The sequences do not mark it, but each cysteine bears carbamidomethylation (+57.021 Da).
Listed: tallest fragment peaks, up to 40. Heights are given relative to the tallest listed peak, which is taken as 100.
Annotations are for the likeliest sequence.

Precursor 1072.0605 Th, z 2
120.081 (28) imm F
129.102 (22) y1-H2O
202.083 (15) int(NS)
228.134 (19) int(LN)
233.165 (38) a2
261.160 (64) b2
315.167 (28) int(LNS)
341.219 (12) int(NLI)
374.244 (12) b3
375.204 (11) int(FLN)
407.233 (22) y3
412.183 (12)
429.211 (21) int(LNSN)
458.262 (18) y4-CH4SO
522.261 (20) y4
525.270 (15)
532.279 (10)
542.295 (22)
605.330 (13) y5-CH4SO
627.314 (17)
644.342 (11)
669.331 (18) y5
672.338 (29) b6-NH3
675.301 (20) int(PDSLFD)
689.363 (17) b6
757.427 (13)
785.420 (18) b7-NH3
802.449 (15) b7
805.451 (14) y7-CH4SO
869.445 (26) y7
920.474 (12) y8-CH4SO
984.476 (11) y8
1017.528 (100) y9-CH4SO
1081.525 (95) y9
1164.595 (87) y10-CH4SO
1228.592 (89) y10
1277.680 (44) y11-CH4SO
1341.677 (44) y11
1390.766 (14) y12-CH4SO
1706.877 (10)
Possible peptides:
- IFLNSNLIFPDSLFDM(+15.99)IK	99%
Modifications: oxidation on M16
Calculated monoisotopic mass: 2142.1071 Da
Share of listed intensity explained: 90%
Observed mass: 2142.106 Da

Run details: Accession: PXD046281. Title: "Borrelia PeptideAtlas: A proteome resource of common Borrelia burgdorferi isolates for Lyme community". The sample is from Borreliella burgdorferi. Recorded for this sample: run type: fraction series; strain: B31-5A4; extract: total proteome, high pH reversed-phase fractionation; fraction: fraction 13.